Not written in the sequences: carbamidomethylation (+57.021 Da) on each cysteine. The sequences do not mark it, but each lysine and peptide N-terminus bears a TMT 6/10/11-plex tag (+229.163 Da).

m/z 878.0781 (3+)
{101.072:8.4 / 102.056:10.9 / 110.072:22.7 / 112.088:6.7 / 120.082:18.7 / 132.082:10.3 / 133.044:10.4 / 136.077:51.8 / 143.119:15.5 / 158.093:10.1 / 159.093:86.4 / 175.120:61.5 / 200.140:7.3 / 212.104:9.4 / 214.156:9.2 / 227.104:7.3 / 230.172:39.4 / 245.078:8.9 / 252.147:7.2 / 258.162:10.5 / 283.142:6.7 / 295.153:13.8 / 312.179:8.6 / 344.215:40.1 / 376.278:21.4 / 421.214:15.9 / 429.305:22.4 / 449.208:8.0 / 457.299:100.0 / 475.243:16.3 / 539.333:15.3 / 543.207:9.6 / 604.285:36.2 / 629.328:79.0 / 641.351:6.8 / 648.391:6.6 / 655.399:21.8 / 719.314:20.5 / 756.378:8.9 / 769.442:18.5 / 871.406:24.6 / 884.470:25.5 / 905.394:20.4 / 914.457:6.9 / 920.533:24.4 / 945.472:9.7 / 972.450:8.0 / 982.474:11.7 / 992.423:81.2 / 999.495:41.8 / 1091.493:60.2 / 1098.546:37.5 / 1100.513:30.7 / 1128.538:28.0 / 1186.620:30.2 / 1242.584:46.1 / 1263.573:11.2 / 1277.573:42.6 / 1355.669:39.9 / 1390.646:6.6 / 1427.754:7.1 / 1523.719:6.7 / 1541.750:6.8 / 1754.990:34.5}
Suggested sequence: NLPTNDDENLWVSWDEYHR
Conf.: very high, 99%
Modifications: only the fixed ones
Elemental formula: C114[13C]4H167N30[15N]O38
Theoretical neutral mass: 2631.2193 Da
Matched intensity: 66%
Bond coverage: 17 of 18
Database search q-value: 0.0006
Order not shown by the fragments: P3-T4
Annotated peaks: y1 175.120 | y2 312.179 | y3 475.243 | y4 604.285 | y5 719.314 | y6 905.394 | y7 992.423 | y8 1091.493 | y9 1277.573 | y10 1390.646 | b1 344.215 | b2 457.299 | b4 655.399 | b5 769.442 | b6 884.470 | b7 999.495 | b8 1128.538 | b9 1242.584 | b10 1355.669 | b11 1541.750 | y1-NH3 158.093 | y2-NH3 295.153 | b7-NH3 982.474 | a2 429.305 | DE internal 245.078 | PTNDD internal 543.207 | imm E 102.056 | imm H 110.072 | imm R-NH3 112.088 | imm Y 136.077 | imm W 159.093 | tag ion 230.172

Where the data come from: The sample is from Cupriavidus necator H16. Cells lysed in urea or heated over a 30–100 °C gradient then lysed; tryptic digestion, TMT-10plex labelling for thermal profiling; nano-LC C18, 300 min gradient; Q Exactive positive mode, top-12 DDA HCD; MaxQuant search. Sample details: strain: H16; material: cells. Protein cleavage by trypsin. Instrument used: Q Exactive. Processing: isotope clusters collapsed and converted to charge 1; other peaks left as measured.